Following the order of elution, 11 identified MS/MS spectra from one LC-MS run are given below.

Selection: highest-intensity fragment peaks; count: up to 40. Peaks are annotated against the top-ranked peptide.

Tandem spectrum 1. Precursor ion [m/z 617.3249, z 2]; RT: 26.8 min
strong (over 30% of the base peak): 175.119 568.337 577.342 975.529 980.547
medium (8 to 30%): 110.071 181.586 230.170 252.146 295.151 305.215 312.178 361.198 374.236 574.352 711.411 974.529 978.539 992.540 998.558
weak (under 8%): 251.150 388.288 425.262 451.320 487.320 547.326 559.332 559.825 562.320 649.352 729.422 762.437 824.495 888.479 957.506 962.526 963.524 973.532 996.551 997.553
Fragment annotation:
* 175.12 = y1 +R
* 312.18 = y2 +H
* 425.26 = y3 +I
* 562.32 = y4 +H
* 649.35 = y5 +S
* 762.44 = y6 +L
* 295.15 = y2-17
* 487.32 = b2-98
* 574.35 = b3-98
* 711.41 = b4-98
* 824.50 = b5-98
* 568.34 = prec-98^2
* 251.15 = int. HI
* 110.07 = imm. H
* 305.22 = cleaved tag
Best match: (+304.21)-S(+79.97)LSHIHR (almost certain)
Bond coverage: 6 of 6
Source protein: Eukaryotic translation initiation factor 4E (PF3D7_0315100, O97266)
Species: Plasmodium falciparum
Neutral mass: 1232.635 Da
Residues whose order the peaks leave open: none

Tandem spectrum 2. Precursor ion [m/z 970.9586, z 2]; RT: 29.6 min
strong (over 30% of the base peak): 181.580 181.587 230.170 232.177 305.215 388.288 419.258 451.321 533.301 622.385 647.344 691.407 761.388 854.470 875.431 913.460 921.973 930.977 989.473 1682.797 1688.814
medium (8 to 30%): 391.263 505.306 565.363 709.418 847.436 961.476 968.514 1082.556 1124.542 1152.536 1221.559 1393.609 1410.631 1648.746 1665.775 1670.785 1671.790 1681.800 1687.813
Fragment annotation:
* 451.32 = y1 +K(+304.21)
* 565.36 = y2 +N
* 622.39 = y3 +G
* 419.26 = b1 +(+304.21)-N
* 533.30 = b2 +N
* 647.34 = b3 +N
* 761.39 = b4 +N
* 875.43 = b5 +N
* 989.47 = b6 +N
* 1152.54 = b7 +Y
* 691.41 = y4-98
* 854.47 = y5-98
* 968.51 = y6-98
* 1082.56 = y7-98
* 1221.56 = b8-98
* 391.26 = a1
* 505.31 = a2
* 847.44 = a5
* 961.48 = a6
* 1124.54 = a7
* 921.97 = prec-98^2
* 305.22 = cleaved tag
Best match: (+304.21)-NNNNNNYS(+79.97)GNK(+304.21) (almost certain)
Bond coverage: 10 of 10
Source protein: Protein phosphatase PPM11, putative (PF3D7_1208900, Q8I5V9)
Species: Plasmodium falciparum
Neutral mass: 1939.903 Da
Residues whose order the peaks leave open: none

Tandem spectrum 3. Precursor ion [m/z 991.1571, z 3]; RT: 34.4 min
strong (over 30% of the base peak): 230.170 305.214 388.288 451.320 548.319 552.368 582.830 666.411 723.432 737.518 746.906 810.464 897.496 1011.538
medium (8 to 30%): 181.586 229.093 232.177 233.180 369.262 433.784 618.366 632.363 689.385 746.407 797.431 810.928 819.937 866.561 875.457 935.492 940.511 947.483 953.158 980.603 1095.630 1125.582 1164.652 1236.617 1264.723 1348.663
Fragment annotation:
* 451.32 = y1 +K(+304.21)
* 552.37 = y2 +T
* 666.41 = y3 +N
* 723.43 = y4 +G
* 810.46 = y5 +S
* 897.50 = y6 +S
* 1011.54 = y7 +N
* 1125.58 = y8 +N
* 737.52 = b1 +(+304.21)-K(+304.21)
* 369.26 = b1^2
* 866.56 = b2 +E
* 433.78 = b2^2
* 980.60 = b3 +N
* 1095.63 = b4 +D
* 548.32 = b4^2
* 1236.62 = y9-17
* 1164.65 = b5-98
* 582.83 = b5-98^2
* 632.36 = b6-98^2
* 689.39 = b7-98^2
* 746.41 = b8-98^2
* 810.93 = b9-98^2
* 229.09 = int. NN
* 305.21 = cleaved tag
* 746.91 = b8-98^2 M+1
Best match: (+304.21)-K(+304.21)ENDS(+79.97)VNNEQNNSSGNTK(+304.21) (almost certain)
Bond coverage: 12 of 17
Source protein: Uncharacterized protein (PF3D7_0521000, Q8I3Q2)
Species: Plasmodium falciparum
Neutral mass: 2970.449 Da
Residues whose order the peaks leave open: S5-Q10

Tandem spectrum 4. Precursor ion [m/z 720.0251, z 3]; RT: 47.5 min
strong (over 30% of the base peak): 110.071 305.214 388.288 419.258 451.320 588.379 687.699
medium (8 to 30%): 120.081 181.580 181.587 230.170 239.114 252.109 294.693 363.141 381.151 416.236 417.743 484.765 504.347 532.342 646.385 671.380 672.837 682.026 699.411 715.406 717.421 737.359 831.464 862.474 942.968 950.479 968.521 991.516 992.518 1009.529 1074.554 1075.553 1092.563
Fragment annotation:
* 451.32 = y1 +K(+304.21)
* 588.38 = y2 +H
* 294.69 = y2^2
* 717.42 = y3 +E
* 831.46 = y4 +N
* 416.24 = y4^2
* 968.52 = y5 +H
* 484.77 = y5^2
* 419.26 = b1 +(+304.21)-N
* 532.34 = b2 +I
* 646.39 = b3 +N
* 699.41 = y3-18
* 715.41 = b4-98
* 862.47 = b5-98
* 991.52 = b6-98
* 1092.56 = b7-98
* 504.35 = a2
* 239.11 = int. TH
* 252.11 = int. HN
* 363.14 = int. HNE-18
* 381.15 = int. HNE
* 110.07 = imm. H
* 120.08 = imm. F
* 305.21 = cleaved tag
* 992.52 = b6-98 M+1
Best match: (+304.21)-NINS(+79.97)FETHNEHK(+304.21) (highly likely) or (+304.21)-NINSFET(+79.97)HNEHK(+304.21) (less likely)
Bond coverage: 8 of 11
Source protein: Uncharacterized protein (PF3D7_0726400, C0H4P4)
Species: Plasmodium falciparum
Neutral mass: 2157.053 Da
Residues whose order the peaks leave open: S4-T7

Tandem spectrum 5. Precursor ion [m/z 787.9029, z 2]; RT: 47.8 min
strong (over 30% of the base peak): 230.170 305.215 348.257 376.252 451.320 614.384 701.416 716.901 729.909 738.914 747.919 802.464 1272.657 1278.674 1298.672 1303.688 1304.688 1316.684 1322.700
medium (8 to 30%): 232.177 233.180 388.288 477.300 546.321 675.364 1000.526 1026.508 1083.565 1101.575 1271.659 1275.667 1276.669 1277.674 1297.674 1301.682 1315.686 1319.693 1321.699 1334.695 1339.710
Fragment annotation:
* 451.32 = y1 +K(+304.21)
* 614.38 = y2 +Y
* 701.42 = y3 +S
* 802.46 = y4 +T
* 376.25 = b1 +(+304.21)-A
* 477.30 = b2 +T
* 1000.53 = y6-98
* 1101.58 = y7-98
* 546.32 = b3-98
* 675.36 = b4-98
* 1026.51 = b7-98
* 348.26 = a1
* 738.91 = prec-98^2
* 305.22 = cleaved tag
Best match: (+304.21)-ATS(+79.97)ETSYK(+304.21) (almost certain)
Bond coverage: 6 of 7
Source protein: Cell cycle associated protein, putative (PF3D7_1220300, Q8I5L0)
Species: Plasmodium falciparum
Neutral mass: 1573.791 Da
Residues whose order the peaks leave open: S3-E4

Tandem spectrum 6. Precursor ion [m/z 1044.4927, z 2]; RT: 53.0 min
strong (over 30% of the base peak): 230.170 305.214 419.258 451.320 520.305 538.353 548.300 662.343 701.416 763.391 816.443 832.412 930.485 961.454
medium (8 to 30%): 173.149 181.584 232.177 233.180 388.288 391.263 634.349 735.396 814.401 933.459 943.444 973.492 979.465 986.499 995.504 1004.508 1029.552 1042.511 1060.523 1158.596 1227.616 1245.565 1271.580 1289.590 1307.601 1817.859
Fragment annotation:
* 451.32 = y1 +K(+304.21)
* 538.35 = y2 +S
* 701.42 = y3 +Y
* 816.44 = y4 +D
* 930.49 = y5 +N
* 1029.55 = y6 +V
* 1158.60 = y7 +E
* 419.26 = b1 +(+304.21)-N
* 548.30 = b2 +E
* 662.34 = b3 +N
* 763.39 = b4 +T
* 1227.62 = y8-98
* 832.41 = b5-98
* 961.45 = b6-98
* 1060.52 = b7-98
* 1289.59 = b9-98
* 391.26 = a1
* 520.31 = a2
* 634.35 = a3
* 735.40 = a4
* 995.50 = prec-98^2
* 305.21 = cleaved tag
Best match: (+304.21)-NENTS(+79.97)EVNDYSK(+304.21) (almost certain)
Bond coverage: 11 of 11
Source protein: CUGBP Elav-like family member 1 (PF3D7_1359400, Q8IDB7)
Species: Plasmodium falciparum
Neutral mass: 2086.971 Da
Residues whose order the peaks leave open: none

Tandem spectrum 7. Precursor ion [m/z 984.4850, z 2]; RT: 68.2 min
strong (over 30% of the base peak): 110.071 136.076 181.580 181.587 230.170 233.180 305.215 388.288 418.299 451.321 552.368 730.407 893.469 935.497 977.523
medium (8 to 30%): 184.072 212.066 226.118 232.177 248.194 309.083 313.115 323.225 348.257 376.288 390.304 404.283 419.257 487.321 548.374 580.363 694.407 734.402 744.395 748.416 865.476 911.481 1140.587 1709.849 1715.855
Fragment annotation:
* 451.32 = y1 +K(+304.21)
* 580.36 = y2 +E
* 694.41 = y3 +N
* 977.52 = y6 +PGE
* 1140.59 = y7 +Y
* 418.30 = b1 +(+304.21)-I
* 487.32 = b2-98
* 730.41 = b4-98
* 893.47 = b5-98
* 390.30 = a1
* 935.50 = prec-98^2
* 136.08 = imm. Y
* 305.22 = cleaved tag
Best match: (+304.21)-IS(+79.97)NEYPGENEK(+304.21) (almost certain)
Bond coverage: 6 of 10
Source protein: U4/U6.U5 small nuclear ribonucleoprotein, putative (PF3D7_0818000, C0H4V5)
Species: Plasmodium falciparum
Neutral mass: 1966.955 Da
Residues whose order the peaks leave open: S2-E4, P6-E8

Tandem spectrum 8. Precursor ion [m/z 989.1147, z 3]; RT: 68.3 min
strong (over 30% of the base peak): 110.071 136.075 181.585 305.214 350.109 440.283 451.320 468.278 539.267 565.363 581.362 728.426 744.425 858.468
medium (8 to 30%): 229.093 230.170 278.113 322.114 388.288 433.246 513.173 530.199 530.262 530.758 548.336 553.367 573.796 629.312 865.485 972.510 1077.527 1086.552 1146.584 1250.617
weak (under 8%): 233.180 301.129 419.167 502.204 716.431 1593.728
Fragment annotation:
* 451.32 = y1 +K(+304.21)
* 565.36 = y2 +N
* 728.43 = y3 +Y
* 865.49 = y4 +H
* 433.25 = y4^2
* 468.28 = b1 +(+304.21)-Y
* 581.36 = b2 +I
* 744.43 = b3 +Y
* 858.47 = b4 +N
* 972.51 = b5 +N
* 1086.55 = b6 +N
* 548.34 = y2-17
* 1146.58 = y7-98
* 573.80 = y7-98^2
* 440.28 = a1
* 553.37 = a2
* 716.43 = a3
* 229.09 = int. NN
* 278.11 = int. YN
* 301.13 = int. HY
* 530.20 = int. DHYN
* 110.07 = imm. H
* 136.08 = imm. Y
* 305.21 = cleaved tag
Best match: (+304.21)-YIYNNNYNNDEPS(+79.97)DHYNK(+304.21) (almost certain)
Bond coverage: 10 of 17
Source protein: Uncharacterized protein (PF3D7_0608900, C6KST6)
Species: Plasmodium falciparum
Neutral mass: 2964.322 Da
Residues whose order the peaks leave open: Y7-D14

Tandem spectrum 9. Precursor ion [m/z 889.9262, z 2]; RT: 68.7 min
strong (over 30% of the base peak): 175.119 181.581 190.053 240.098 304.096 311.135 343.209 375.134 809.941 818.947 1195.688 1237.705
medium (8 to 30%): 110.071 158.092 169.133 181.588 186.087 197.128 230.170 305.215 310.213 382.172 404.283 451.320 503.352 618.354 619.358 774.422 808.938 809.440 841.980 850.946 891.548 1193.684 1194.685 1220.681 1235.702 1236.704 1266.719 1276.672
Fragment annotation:
* 175.12 = y1 +R
* 343.21 = y3 +PA
* 190.05 = b1 +(+42.01)-M(+15.99)
* 304.10 = b2 +N
* 375.13 = b3 +A
* 158.09 = y1-17
* 1235.70 = y12-98
* 618.35 = y12-98^2
* 240.10 = b2-64
* 311.14 = b3-64
* 382.17 = b4-64
* 310.21 = int. PVI
* 1236.70 = y12-98 M+1
Best match: (+42.01)-M(+15.99)NAAPVIVGGMRT(+79.97)PAR (highly likely)
Bond coverage: 5 of 15
Source protein: Protein transport protein Sec61 subunit beta (PF3D7_0821800, C0H4W6)
Species: Plasmodium falciparum
Neutral mass: 1777.838 Da
Residues whose order the peaks leave open: A4-T13, P14-A15

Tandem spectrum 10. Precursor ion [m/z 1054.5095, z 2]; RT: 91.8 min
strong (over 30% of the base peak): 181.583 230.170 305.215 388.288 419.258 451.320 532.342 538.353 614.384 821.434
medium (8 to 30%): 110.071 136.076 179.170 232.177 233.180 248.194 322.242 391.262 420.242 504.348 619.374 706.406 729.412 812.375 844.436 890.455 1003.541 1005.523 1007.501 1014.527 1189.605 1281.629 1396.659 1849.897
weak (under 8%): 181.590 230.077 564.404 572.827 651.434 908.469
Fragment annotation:
* 451.32 = y1 +K(+304.21)
* 614.38 = y2 +Y
* 729.41 = y3 +D
* 844.44 = y4 +D
* 1007.50 = y5 +Y
* 419.26 = b1 +(+304.21)-N
* 532.34 = b2 +I
* 619.37 = b3 +S
* 706.41 = b4 +S
* 821.43 = b5 +D
* 1189.61 = y7-98
* 890.46 = b6-98
* 1003.54 = b7-98
* 1281.63 = b9-98
* 1396.66 = b10-98
* 391.26 = a1
* 504.35 = a2
* 1005.52 = prec-98^2
* 136.08 = imm. Y
* 305.22 = cleaved tag
Best match: (+304.21)-NISSDS(+79.97)LYDDYK(+304.21) (almost certain)
Bond coverage: 10 of 11
Source protein: Kelch domain-containing protein, putative (PF3D7_1205400, Q8I5Z1)
Species: Plasmodium falciparum
Neutral mass: 2107.004 Da
Residues whose order the peaks leave open: S6-L7

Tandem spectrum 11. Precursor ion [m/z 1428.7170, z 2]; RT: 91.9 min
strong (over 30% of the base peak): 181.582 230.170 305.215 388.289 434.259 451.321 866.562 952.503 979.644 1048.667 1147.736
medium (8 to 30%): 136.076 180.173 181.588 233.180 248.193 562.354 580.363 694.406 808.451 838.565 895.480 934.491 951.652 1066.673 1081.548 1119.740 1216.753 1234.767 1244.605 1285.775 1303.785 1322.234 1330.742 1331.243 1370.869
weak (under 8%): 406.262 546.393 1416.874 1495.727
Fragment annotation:
* 451.32 = y1 +K(+304.21)
* 580.36 = y2 +E
* 694.41 = y3 +N
* 808.45 = y4 +N
* 895.48 = y5 +S
* 952.50 = y6 +G
* 1081.55 = y7 +E
* 1244.61 = y8 +Y
* 434.26 = b1 +(+304.21)-E
* 866.56 = b2 +K(+304.21)
* 979.64 = b3 +L
* 1066.67 = b4 +S
* 562.35 = y2-18
* 934.49 = y6-18
* 1048.67 = b4-18
* 1147.74 = b5-18
* 1234.77 = b6-98
* 406.26 = a1
* 838.57 = a2
* 951.65 = a3
* 546.39 = int. K(+304.21)L
* 136.08 = imm. Y
* 305.22 = cleaved tag
Best match: (+304.21)-EK(+304.21)LSVS(+79.97)S(+79.97)IYEGSNNEK(+304.21) (highly likely)
Bond coverage: 12 of 15
Source protein: Polyadenylate-binding protein-interacting protein 1, putative (PF3D7_1107300, Q8IIS9)
Species: Plasmodium falciparum
Neutral mass: 2855.419 Da
Residues whose order the peaks leave open: V5-I8

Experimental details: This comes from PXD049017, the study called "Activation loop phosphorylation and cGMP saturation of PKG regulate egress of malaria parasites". The sample derives from Plasmodium falciparum 3D7. Saponin-lysed schizonts, urea extraction, LysC/trypsin digestion, TMTpro 18-plex labelling, SMOAC (TiO2 and Fe-NTA) phosphopeptide enrichment, high-pH reversed-phase fractionation; nanoLC on 50 cm EASY-Spray column, Orbitrap DDA with HCD MS2 and SPS MS3. Sample conditions: strain: 3D7; material: schizonts; treatment: compound 2 for 2 h then washout for 15 min; extract: phosphopeptides (SMOAC TiO2 and Fe-NTA), high pH reversed-phase fraction; tmt mix: PKG-GFP control, pkg T695A and pkg T695E lines (rapamycin treated), 3 biological x 2 technical replicates; fraction: 4. The peptides result from digestion with trypsin. Instrument and fragmentation method: Orbitrap Eclipse, HCD.